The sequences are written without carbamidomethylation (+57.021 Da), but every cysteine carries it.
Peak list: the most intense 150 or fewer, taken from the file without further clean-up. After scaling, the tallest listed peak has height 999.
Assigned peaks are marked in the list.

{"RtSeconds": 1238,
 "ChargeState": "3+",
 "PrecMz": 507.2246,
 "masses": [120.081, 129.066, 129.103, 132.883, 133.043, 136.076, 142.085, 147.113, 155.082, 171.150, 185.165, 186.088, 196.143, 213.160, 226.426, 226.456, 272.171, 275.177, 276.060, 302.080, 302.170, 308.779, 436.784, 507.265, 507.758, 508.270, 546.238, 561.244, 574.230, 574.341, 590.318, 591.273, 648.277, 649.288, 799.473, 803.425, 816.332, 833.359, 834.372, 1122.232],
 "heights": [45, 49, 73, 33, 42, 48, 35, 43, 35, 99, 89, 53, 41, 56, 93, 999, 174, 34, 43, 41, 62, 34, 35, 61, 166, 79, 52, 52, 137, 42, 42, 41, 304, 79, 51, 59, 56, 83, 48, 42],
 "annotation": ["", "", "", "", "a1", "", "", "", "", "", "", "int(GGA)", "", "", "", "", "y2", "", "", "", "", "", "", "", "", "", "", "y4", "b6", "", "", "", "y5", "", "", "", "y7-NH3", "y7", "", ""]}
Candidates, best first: {"CDIGGALGQSCEPR": "probable, 90%"}
Modifications: only the fixed ones | Molecular formula: C59H98N20O23S2 | Calculated mass: 1518.6555 Da | Bond coverage: 5 of 13 | Source protein: Laminin subunit alpha-5 (LAMA5, O15230) | Taxon: Homo sapiens | Measured neutral mass: 1518.652 Da

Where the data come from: The specimen is from Homo sapiens. The sample: material: decellularized placental extracellular matrix. The protease used was trypsin. Which instrument? Orbitrap Exploris 480.